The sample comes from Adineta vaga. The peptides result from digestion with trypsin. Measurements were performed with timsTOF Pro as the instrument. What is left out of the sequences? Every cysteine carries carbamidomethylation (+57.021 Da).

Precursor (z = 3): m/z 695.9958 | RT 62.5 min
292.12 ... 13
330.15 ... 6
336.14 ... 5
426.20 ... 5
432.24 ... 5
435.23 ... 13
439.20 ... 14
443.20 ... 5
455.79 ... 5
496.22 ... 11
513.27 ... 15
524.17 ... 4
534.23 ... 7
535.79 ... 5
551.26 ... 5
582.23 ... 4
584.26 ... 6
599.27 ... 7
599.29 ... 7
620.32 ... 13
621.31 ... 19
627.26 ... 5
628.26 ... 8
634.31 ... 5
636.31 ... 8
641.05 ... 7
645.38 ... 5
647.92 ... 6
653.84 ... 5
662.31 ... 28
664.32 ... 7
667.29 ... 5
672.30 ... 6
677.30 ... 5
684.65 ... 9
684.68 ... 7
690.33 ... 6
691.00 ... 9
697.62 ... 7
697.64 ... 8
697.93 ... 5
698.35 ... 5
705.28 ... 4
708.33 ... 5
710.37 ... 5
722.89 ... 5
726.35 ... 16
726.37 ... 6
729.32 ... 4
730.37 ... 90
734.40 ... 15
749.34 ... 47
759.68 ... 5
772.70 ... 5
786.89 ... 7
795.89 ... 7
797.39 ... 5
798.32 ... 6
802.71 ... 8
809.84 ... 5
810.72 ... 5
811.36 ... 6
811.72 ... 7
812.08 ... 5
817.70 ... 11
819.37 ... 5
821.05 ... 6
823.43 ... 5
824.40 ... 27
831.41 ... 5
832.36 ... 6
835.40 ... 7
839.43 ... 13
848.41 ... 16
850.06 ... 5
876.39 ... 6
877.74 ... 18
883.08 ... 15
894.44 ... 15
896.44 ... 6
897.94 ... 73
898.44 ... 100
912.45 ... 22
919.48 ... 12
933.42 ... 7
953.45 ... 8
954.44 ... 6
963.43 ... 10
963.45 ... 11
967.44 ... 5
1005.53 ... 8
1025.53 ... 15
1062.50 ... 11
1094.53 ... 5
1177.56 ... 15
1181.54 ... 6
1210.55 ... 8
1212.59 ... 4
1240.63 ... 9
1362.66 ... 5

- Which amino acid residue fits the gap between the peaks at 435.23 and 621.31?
  The distance between the peaks is 186.08, which fits the residue mass of tryptophan (W), 186.08.

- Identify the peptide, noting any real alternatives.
  YQFGMPGKEEGQLWYPR
Confidence: 90%

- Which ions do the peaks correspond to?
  [(435.23, "y3"), (621.31, "y4"), (734.40, "y5"), (919.48, "y7"), (1177.56, "y9"), (730.37, "y12(2+)"), (795.89, "y13(2+)"), (824.40, "y14(2+)"), (897.94, "y15(2+)"), (439.20, "b3"), (496.22, "b4"), (627.26, "b5"), (584.26, "b10(2+)"), (786.89, "y13-H2O(2+)"), (953.45, "y16-NH3(2+)"), (599.27, "a5"), (690.33, "parent-NH3(3+)"), (336.14, "internal FGM"), (898.44, "y15(2+) isotope")]

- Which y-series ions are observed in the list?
  y3, y4, y5, y7, y9, y12, y13, y14 and y15.

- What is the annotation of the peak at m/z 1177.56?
  m/z 1177.56 corresponds to y9, i.e. the last 9 residues (EEGQLWYPR), charge 1+.